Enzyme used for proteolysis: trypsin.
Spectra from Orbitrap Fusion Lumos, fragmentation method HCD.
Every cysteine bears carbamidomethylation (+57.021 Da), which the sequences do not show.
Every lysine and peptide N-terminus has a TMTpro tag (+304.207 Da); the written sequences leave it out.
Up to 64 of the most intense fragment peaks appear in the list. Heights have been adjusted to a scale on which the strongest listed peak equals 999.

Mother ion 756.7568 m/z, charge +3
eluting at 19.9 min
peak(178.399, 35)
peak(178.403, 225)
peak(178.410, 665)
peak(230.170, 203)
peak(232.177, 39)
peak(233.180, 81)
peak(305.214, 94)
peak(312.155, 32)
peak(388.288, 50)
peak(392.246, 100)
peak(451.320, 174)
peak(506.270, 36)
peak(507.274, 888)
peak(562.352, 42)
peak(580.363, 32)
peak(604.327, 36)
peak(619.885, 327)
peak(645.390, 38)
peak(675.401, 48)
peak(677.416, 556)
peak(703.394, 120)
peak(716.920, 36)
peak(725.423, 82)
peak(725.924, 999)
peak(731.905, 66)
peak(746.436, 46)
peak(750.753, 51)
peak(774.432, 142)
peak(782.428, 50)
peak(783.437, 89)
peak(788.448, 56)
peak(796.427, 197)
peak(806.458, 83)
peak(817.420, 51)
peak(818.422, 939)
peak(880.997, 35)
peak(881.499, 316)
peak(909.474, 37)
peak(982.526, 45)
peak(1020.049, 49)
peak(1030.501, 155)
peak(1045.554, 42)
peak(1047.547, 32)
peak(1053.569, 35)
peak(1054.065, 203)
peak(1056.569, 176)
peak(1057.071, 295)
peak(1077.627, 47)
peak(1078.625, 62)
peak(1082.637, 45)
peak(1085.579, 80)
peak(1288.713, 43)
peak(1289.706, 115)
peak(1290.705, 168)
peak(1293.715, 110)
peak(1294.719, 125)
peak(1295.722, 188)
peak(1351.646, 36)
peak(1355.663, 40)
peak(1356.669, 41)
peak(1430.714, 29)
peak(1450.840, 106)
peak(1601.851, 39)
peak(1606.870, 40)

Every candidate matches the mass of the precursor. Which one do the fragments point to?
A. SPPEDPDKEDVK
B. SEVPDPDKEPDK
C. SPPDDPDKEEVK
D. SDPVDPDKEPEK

The answer is D.

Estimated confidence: 99%
Annotated peaks:
305.214	intact tag
312.155	internal-DPV
392.246	b1
451.320	y1
507.274	b2
562.352	y2-H2O
580.363	y2
604.327	b3
619.885	y5(2+)
645.390	internal-PDK
675.401	a4
677.416	y3
703.394	b4
716.920	y7-H2O(2+)
725.924	y7(2+)
731.905	b8(2+)
750.753	p-H2O(3+)
774.432	y8-H2O(2+)
783.437	y8(2+)
788.448	y4-H2O
796.427	b9(2+)
806.458	y4
818.422	b5
881.499	y10(2+)
909.474	b11(2+)
1030.501	b7
1450.840	y7